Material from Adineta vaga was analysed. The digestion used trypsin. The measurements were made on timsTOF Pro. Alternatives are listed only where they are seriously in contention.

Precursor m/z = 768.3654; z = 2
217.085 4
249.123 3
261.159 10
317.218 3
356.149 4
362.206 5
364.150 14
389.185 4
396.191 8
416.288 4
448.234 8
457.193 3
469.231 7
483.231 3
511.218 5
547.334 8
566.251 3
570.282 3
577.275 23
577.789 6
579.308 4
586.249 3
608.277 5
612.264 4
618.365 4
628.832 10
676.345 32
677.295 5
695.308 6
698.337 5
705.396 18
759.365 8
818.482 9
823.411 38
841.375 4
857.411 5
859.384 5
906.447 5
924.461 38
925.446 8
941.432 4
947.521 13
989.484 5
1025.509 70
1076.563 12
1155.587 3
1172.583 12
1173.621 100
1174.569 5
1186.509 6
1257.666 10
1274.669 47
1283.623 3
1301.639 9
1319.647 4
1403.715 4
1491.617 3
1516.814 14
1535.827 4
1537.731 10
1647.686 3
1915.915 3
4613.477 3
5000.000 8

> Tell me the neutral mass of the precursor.
Neutral mass = 2 × (m/z − 1.00728) = 1534.716 Da.

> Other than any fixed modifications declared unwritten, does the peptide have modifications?
Yes. The peptide carries the following: carbamidomethylation on C10.

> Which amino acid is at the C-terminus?
Arginine, R.

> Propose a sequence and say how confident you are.
TDFFTTFVEC[Carbamidomethyl]LR (confident, 99%)

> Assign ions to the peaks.
  448.234 y3 +C[Carbamidomethyl]LR
  577.275 y4 +E
  676.345 y5 +V
  823.411 y6 +F
  924.461 y7 +T
  1025.509 y8 +T
  1172.583 y9 +F
  1319.647 y10 +F
  217.085 b2 +TD
  364.150 b3 +F
  511.218 b4 +F
  612.264 b5 +T
  906.447 y7-H2O
  577.789 y9-H2O++
  1301.639 y10-H2O
  695.308 b6-H2O
  941.432 b8-H2O
  759.365 p-H2O++
  249.123 internal FT
  396.191 internal FFT
Another precursor seems to contribute: LFTPEEISAMVLGK/2 at m/z 767.92, with b2 261.159, y3 317.218, b3 362.206, y4 416.288, y6 618.365, y7 705.396, y8 818.482, y9 947.521, y10 1076.563, y11 1173.621, y12 1274.669